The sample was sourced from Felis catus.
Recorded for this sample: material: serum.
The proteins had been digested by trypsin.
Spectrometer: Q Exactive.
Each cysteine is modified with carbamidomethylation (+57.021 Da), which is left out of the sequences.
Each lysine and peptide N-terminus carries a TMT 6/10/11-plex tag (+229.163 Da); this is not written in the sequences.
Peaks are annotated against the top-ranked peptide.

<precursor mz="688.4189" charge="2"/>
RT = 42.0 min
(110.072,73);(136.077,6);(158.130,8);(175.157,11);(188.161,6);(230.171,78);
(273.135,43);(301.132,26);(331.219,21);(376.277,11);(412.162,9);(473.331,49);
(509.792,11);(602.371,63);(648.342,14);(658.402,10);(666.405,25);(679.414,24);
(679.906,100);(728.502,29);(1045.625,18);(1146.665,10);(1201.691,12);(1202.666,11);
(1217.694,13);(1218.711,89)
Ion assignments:
ion	m/z
y1	376.277
y2	473.331
y4	728.502
y7	1045.625
b1	331.219
b4	648.342
precursor-H2O++	679.414
precursor-NH3++	679.906
cleaved tag	230.171
Hits:
1) TTSEVRPK (confidence 98%)
Intensity explained: 45%; Measured neutral mass: 1374.823 Da; Residues the ladder does not order: T2-E4, V5-R6